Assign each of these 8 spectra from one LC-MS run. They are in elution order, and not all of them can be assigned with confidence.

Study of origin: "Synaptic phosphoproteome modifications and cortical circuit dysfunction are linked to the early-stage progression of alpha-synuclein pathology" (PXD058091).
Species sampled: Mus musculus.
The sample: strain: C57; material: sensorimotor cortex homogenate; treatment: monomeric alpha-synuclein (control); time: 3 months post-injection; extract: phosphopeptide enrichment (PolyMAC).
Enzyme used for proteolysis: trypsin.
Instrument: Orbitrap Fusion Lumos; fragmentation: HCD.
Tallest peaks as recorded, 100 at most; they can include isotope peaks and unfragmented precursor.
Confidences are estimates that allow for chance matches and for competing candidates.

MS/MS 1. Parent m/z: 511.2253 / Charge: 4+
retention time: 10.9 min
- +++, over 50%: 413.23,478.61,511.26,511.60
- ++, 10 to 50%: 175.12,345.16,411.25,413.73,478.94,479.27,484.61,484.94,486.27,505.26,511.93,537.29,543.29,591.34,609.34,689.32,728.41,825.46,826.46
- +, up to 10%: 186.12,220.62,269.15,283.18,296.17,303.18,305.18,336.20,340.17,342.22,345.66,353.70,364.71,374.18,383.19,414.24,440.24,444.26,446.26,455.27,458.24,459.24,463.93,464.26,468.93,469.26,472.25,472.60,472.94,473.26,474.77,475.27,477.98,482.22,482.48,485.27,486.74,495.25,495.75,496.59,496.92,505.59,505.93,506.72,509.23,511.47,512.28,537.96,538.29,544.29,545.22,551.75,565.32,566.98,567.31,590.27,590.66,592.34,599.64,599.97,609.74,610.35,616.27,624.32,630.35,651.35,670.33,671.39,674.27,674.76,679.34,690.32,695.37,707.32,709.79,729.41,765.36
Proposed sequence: RVSEHSS(ph)PEEEASPHQR (55%); else RVSEHS(ph)SPEEEASPHQR (45%)
Too few site-determining ions to place the modification firmly.
Measured neutral mass: 2040.872 Da
Fragment annotation, assuming the first: {"175.12": "y1", "220.62": "y3²⁺", "269.15": "y4²⁺", "303.18": "y2", "340.17": "b6-NH3²⁺", "383.19": "b7-H3PO4²⁺", "440.24": "y3", "472.25": "b4", "486.74": "precursor-H3PO4⁴⁺", "506.72": "precursor-H2O⁴⁺", "537.29": "y4", "538.29": "y4+i", "545.22": "b9²⁺", "590.27": "y10²⁺", "609.74": "b10²⁺", "624.32": "y5", "674.27": "b11²⁺", "674.76": "b11²⁺+i", "695.37": "y6", "709.79": "b12²⁺", "765.36": "b7-H3PO4"}

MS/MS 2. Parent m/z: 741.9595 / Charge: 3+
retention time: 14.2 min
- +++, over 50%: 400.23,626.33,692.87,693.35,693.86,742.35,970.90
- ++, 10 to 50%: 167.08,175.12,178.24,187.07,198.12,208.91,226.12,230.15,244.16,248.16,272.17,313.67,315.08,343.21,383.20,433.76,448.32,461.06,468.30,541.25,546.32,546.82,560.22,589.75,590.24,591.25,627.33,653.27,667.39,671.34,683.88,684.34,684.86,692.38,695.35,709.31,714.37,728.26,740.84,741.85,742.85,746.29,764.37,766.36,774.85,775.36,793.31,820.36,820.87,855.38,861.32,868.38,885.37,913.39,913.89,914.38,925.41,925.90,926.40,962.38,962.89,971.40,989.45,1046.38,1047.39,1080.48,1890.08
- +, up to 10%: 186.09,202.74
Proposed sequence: GGAN(deam)GEC(cam)GRGEPQC(cam)S(ph)PEGPAR (90%)
Measured neutral mass: 2222.857 Da
Order not fixed by the main ion series: G1-A3, G5-E11, P12-S15, P16-E17, P19-A20
Fragment annotation: {"175.12": "y1", "186.09": "b3", "226.12": "int. GPA", "313.67": "y6²⁺", "343.21": "y3", "400.23": "y4", "589.75": "y10²⁺", "626.33": "y6", "627.33": "y6+i", "695.35": "y7-H3PO4", "820.36": "y15-H3PO4²⁺", "855.38": "y8-H3PO4", "913.39": "y17-H3PO4²⁺", "913.89": "y17-H3PO4²⁺+i", "962.38": "y17²⁺", "962.89": "y17²⁺+i", "970.90": "y18-H3PO4²⁺", "971.40": "y18-H3PO4²⁺+i", "1046.38": "b11", "1047.39": "b11+i", "1080.48": "y10-H3PO4"}

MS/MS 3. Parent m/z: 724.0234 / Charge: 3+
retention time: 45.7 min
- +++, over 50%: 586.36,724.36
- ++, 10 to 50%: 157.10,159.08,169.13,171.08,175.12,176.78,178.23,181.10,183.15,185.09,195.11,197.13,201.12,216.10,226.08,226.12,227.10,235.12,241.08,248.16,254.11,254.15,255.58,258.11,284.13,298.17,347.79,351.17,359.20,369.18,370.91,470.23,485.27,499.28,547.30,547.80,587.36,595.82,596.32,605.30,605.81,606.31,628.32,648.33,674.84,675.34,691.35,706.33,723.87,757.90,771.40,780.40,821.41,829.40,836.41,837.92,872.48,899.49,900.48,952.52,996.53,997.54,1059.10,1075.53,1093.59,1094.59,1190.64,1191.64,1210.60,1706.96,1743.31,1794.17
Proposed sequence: GASPVT(ph)PSTTPPPPTDPQLTK isolated at M+1 (55%); else GASPVTPS(ph)TTPPPPTDPQLTK isolated at M+1 (15%); else GASPVTPSTT(ph)PPPPTDPQLTK isolated at M+1 (10%)
Too few site-determining ions to place the modification firmly.
Measured neutral mass: 2169.048 Da (M+1 peak)
Fragment annotation, assuming the first: {"216.10": "b3", "248.16": "y2", "547.30": "y10²⁺", "547.80": "y10²⁺+i", "586.36": "y5", "587.36": "y5+i", "595.82": "y11²⁺", "596.32": "y11²⁺+i", "780.40": "b9-H3PO4", "899.49": "y8", "996.53": "y9", "997.54": "y9+i", "1075.53": "b12-H3PO4", "1093.59": "y10", "1094.59": "y10+i", "1190.64": "y11", "1191.64": "y11+i"}

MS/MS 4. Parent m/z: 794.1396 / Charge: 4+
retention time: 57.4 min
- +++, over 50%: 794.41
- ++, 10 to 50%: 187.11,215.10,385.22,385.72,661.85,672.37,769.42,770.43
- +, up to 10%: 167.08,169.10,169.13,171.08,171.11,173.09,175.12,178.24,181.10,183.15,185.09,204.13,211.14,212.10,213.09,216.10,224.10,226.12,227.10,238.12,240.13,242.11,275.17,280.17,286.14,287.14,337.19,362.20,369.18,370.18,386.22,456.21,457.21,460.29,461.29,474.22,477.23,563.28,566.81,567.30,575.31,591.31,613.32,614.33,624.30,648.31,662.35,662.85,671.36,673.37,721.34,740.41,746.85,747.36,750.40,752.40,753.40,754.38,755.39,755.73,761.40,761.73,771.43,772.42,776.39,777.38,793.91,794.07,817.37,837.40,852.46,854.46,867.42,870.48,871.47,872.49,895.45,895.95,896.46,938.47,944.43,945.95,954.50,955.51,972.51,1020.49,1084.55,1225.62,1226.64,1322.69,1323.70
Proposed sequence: not identified
Measured neutral mass: 3172.529 Da

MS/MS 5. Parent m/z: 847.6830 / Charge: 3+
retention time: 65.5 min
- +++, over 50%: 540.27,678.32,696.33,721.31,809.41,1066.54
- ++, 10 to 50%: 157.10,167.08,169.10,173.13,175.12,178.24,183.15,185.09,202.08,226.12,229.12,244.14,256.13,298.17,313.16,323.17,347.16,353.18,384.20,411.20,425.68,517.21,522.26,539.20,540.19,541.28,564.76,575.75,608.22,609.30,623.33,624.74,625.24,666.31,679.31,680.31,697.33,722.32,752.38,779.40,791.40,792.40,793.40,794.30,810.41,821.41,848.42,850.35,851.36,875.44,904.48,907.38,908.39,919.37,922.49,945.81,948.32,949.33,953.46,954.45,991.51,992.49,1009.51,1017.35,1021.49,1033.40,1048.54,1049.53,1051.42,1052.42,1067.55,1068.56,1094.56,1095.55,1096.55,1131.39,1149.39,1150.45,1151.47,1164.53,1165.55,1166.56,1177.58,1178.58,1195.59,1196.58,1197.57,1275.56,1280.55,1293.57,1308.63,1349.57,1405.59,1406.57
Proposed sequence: RSS(ph)AGS(ph)LESNVEGSIISS(ph)PHMR (80%); else RS(ph)SAGS(ph)LESNVEGSIISS(ph)PHMR (20%)
Too few site-determining ions to place the modification firmly.
Measured neutral mass: 2540.027 Da
Fragment annotation, assuming the first: {"175.12": "y1", "202.08": "int. SN", "229.12": "int. VE", "244.14": "b2", "313.16": "b3-H3PO4", "384.20": "b4-H3PO4", "425.68": "b8-H3PO4²⁺", "522.26": "y4-H2O", "539.20": "b5", "540.27": "y4", "541.28": "y4+i", "575.75": "b11-H3PO4²⁺", "608.22": "b6-H3PO4", "609.30": "y5-H3PO4", "624.74": "b11²⁺", "625.24": "b11²⁺+i", "696.33": "y6-H3PO4", "697.33": "y6-H3PO4+i", "721.31": "b7-H3PO4", "794.30": "y6", "809.41": "y7-H3PO4", "810.41": "y7-H3PO4+i", "850.35": "b8-H3PO4", "907.38": "y7", "908.39": "y7+i", "922.49": "y8-H3PO4", "948.32": "b8", "949.33": "b8+i", "1009.51": "y9-H3PO4", "1017.35": "b9-H2O", "1051.42": "b10-H3PO4", "1052.42": "b10-H3PO4+i", "1066.54": "y10-H3PO4", "1067.55": "y10-H3PO4+i", "1131.39": "b10-H2O", "1149.39": "b10", "1164.53": "y10", "1195.59": "y11-H3PO4", "1196.58": "y11-H3PO4+i", "1275.56": "y11-H2O", "1293.57": "y11"}

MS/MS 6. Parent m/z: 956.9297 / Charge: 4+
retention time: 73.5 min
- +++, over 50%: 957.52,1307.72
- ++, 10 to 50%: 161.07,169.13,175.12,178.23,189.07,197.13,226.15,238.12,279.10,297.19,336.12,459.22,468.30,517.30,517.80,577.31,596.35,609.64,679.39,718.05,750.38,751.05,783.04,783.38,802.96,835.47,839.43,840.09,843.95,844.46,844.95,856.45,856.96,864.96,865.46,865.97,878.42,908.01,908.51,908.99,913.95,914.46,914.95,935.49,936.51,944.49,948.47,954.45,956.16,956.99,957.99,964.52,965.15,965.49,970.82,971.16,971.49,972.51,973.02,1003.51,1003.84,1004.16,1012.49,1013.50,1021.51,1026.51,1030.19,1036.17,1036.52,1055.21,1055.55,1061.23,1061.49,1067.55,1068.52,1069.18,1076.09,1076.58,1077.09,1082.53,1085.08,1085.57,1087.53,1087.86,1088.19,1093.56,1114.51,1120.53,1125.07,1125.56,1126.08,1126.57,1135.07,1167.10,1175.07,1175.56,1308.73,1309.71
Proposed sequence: GMYDGPVFDLTTT(ph)PKGGT(ph)PAGSTRGS(ph)PTRPNPPVR (30%); else GMYDGPVFDLT(ph)TTPKGGT(ph)PAGSTRGS(ph)PTRPNPPVR (10%); else GMYDGPVFDLTTT(ph)PKGGT(ph)PAGS(ph)TRGSPTRPNPPVR (5%); else GMYDGPVFDLTT(ph)TPKGGT(ph)PAGSTRGS(ph)PTRPNPPVR (5%)
Too few site-determining ions to place the modification firmly.
Measured neutral mass: 3823.690 Da
Fragment annotation, assuming the first: {"161.07": "a2", "175.12": "y1", "189.07": "b2", "336.12": "int. YDG", "459.22": "int. PVFD", "468.30": "y4", "517.30": "y9²⁺", "517.80": "y9²⁺+i", "609.64": "y17³⁺", "679.39": "y6", "783.04": "y22³⁺", "783.38": "y22³⁺+i", "864.96": "y17-H3PO4²⁺", "865.46": "y17-H3PO4²⁺+i", "865.97": "y17-H3PO4²⁺+2i", "913.95": "y17²⁺", "914.46": "y17²⁺+i", "914.95": "y17²⁺+2i", "1012.49": "y20-H3PO4²⁺", "1061.49": "y20²⁺", "1125.07": "y22-H3PO4²⁺", "1125.56": "y22-H3PO4²⁺+i", "1126.08": "y22-H3PO4²⁺+2i", "1126.57": "y22-H3PO4²⁺+3i"}

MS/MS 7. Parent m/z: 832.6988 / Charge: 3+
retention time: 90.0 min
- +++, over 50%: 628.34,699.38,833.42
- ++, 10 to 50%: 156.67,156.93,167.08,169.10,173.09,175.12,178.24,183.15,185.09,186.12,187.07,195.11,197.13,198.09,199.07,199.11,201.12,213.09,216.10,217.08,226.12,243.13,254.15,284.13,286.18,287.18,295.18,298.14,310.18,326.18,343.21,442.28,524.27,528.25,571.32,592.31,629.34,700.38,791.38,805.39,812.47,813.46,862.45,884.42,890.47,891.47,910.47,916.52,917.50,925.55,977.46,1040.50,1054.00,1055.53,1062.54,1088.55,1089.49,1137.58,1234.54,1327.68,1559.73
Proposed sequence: TALPTS(ph)GS(ph)S(ph)TGELELLAGEVPAR (15%); else TALPTSGS(ph)S(ph)T(ph)GELELLAGEVPAR (10%); else TALPT(ph)SGS(ph)S(ph)TGELELLAGEVPAR (10%); else TALPTS(ph)GSS(ph)T(ph)GELELLAGEVPAR (10%)
Too few site-determining ions to place the modification firmly.
Measured neutral mass: 2495.075 Da
Fragment annotation, assuming the first: {"173.09": "b2", "175.12": "y1", "286.18": "b3", "326.18": "y3-NH3", "343.21": "y3", "442.28": "y4", "571.32": "y5", "628.34": "y6", "629.34": "y6+i", "699.38": "y7", "700.38": "y7+i", "812.47": "y8", "813.46": "y8+i", "925.55": "y9"}

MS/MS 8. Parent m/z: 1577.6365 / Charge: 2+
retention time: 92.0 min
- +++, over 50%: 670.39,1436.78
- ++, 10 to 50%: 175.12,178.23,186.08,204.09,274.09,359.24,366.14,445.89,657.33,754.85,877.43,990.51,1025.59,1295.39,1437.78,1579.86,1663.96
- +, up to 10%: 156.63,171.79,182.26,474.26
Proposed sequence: C(cam)YDS(ph)PPS(ph)S(ph)PEMNIPSLNNQLPVDAIR (30%); else C(cam)Y(ph)DS(ph)PPSS(ph)PEMNIPSLNNQLPVDAIR (15%); else C(cam)Y(ph)DSPPS(ph)S(ph)PEMNIPSLNNQLPVDAIR (5%); else C(cam)Y(ph)DS(ph)PPS(ph)SPEMNIPSLNNQLPVDAIR (5%)
Too few site-determining ions to place the modification firmly.
Measured neutral mass: 3153.258 Da
Fragment annotation, assuming the first: {"175.12": "y1", "359.24": "y3", "474.26": "y4", "670.39": "y6", "1025.59": "y9", "1436.78": "y13", "1437.78": "y13+i"}